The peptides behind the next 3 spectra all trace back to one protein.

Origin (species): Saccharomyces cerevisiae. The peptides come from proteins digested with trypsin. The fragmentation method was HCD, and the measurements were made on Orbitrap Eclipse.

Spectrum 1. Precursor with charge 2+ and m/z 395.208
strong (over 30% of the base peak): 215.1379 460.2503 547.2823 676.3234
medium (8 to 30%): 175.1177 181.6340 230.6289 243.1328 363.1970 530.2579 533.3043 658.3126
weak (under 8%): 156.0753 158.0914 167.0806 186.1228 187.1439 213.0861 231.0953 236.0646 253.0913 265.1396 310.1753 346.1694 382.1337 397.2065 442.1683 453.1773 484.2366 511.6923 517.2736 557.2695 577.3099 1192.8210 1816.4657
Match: IESPSTR, probability 0.99
Peak assignments:
m/z 158.09: y1-NH3+
m/z 175.12: y1+
m/z 215.14: a2+
m/z 230.63: y4++
m/z 243.13: b2+
m/z 265.14: y5-H2O++
m/z 346.17: y3-NH3+
m/z 363.20: y3+
m/z 460.25: y4+
m/z 530.26: y5-NH3+
m/z 547.28: y5+
m/z 658.31: y6-H2O+
m/z 676.32: y6+

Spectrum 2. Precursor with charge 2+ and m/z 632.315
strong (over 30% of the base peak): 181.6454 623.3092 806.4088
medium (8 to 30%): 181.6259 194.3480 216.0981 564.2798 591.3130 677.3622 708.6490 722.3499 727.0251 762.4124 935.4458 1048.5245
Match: QSLEELM[Oxidation]ELR, probability 0.99
Peak assignments:
m/z 216.10: b2+
m/z 564.28: y4+
m/z 623.31: precursor-H2O++
m/z 677.36: y5+
m/z 806.41: y6+
m/z 935.45: y7+
m/z 1048.52: y8+

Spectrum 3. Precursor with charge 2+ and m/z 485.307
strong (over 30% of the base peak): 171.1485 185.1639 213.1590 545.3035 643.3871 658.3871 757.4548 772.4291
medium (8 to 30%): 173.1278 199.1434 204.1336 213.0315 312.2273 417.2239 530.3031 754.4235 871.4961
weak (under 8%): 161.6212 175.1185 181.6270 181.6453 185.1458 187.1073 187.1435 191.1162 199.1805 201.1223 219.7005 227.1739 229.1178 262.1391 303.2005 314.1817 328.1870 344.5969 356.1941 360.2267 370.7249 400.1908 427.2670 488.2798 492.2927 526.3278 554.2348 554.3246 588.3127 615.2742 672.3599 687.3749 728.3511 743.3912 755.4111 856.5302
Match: LVVLGAGGVGK, probability 0.99
Peak assignments:
m/z 171.15: VV-CO internal
m/z 185.16: a2+
m/z 187.11: y2-NH3+
m/z 199.14: VV internal
m/z 204.13: y2+
m/z 213.16: b2+
m/z 303.20: y3+
m/z 312.23: b3+
m/z 360.23: y4+
m/z 488.28: y6+
m/z 545.30: y7+
m/z 658.39: y8+
m/z 757.45: y9+
m/z 856.53: y10+

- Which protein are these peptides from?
  Ras-related protein RSR1 (RSR1, P13856).

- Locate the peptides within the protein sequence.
  LVVLGAGGVGK (6-16), QSLEELMELR (88-97), IESPSTR (188-194).

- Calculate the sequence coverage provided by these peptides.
  The peptides include 28 of the 272 residues of the protein (10%).